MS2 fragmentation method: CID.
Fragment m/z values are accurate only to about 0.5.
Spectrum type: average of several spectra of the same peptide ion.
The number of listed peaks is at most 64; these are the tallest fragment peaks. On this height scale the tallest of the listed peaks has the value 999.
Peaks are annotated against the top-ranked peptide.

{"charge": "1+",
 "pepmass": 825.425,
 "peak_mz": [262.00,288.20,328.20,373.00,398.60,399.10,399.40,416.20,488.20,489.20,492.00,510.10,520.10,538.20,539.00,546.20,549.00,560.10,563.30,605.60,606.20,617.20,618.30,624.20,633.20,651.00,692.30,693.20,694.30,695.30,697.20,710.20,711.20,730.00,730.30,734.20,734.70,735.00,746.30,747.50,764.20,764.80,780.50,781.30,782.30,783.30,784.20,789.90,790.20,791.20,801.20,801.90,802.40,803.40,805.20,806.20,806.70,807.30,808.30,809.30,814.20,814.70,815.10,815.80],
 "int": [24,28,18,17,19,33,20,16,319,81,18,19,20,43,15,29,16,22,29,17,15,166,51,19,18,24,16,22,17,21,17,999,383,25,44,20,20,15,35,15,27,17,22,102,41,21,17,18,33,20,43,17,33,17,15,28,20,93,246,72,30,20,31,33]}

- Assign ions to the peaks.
  710.20 is y6, 807.30 is precursor-H2O, 808.30 is precursor-NH3, 711.20 is y6 iso1

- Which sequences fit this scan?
  DFFAGIR
Estimated confidence: 99%

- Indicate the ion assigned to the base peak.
  m/z: 710.20 | Ion: y6 | Description: the last 6 residues (FFAGIR), charge 1+

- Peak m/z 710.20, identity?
  m/z 710.20 is assigned as y6, that is, the last 6 residues (FFAGIR), charge 1+.